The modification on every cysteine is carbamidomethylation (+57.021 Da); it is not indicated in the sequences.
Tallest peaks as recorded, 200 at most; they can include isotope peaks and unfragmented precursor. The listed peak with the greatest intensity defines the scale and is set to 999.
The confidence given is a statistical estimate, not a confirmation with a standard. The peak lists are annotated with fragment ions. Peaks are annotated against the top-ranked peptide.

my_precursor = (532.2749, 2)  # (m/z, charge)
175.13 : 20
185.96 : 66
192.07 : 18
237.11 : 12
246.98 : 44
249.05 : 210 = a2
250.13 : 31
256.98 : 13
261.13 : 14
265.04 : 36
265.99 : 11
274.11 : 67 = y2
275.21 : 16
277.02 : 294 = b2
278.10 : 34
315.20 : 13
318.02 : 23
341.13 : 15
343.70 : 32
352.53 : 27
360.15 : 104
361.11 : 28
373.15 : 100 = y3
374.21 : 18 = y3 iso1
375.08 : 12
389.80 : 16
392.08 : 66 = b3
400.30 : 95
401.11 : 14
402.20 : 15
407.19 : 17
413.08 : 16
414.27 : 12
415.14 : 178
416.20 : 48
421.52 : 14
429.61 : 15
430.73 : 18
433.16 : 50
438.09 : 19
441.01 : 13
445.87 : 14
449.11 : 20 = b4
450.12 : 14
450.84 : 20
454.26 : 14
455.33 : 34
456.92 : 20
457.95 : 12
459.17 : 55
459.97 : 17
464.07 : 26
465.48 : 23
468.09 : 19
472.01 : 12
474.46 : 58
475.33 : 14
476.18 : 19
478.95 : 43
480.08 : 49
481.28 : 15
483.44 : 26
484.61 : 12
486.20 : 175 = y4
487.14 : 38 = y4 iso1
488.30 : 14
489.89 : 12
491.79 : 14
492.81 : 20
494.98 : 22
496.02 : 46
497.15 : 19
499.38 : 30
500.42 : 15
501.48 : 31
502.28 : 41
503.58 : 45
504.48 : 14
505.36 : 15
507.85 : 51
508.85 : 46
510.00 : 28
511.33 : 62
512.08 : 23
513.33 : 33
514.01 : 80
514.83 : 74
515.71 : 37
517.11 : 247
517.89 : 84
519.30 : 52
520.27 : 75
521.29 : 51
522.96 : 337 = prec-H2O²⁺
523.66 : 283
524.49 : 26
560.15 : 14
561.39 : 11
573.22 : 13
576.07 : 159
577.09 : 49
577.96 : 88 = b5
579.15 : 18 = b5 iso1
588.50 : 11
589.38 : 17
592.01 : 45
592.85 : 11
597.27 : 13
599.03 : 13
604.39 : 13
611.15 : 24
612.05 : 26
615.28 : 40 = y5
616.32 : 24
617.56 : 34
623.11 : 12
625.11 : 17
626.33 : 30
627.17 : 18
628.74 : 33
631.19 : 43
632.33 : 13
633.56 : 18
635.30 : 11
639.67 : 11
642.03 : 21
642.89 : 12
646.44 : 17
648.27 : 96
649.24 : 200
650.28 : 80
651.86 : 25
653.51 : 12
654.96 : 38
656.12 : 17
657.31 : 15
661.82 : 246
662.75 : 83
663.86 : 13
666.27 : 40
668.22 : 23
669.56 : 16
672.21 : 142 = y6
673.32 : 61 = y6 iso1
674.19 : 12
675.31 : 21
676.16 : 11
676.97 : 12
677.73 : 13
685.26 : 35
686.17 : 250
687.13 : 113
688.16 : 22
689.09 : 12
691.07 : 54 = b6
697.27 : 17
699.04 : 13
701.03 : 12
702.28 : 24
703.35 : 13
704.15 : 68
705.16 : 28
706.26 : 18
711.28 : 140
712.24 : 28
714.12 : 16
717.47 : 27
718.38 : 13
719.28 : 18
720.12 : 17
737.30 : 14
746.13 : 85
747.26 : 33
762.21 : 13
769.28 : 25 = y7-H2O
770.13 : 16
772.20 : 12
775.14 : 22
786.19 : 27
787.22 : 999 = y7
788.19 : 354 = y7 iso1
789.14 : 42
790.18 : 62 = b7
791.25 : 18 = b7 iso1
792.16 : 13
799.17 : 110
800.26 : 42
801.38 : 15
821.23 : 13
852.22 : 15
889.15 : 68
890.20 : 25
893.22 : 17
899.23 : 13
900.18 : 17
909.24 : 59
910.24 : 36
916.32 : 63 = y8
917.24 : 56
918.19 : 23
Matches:
1) FEN(deam)GELVVR: 99%
Molecular formula: C47H74N12O16
Calculated monoisotopic mass: 1062.5346 Da
Explained intensity: 33%
Bond coverage: 7 of 8
Protein: NADP-dependent oxidoreductase domain-containing protein (KP509_12G090200, A0A8T2TQP6)
Measured neutral mass: 1062.535 Da
Residues the ladder does not order: V8-R9

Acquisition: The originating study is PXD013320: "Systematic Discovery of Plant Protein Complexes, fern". Sample organism: Ceratopteris richardii. The sample: run type: fraction series; material: frond extract; extract: native extract, size exclusion chromatography. Digestion: trypsin. The instrument was Orbitrap Fusion. Fragments were measured at unit resolution, so match them within 0.5 m/z.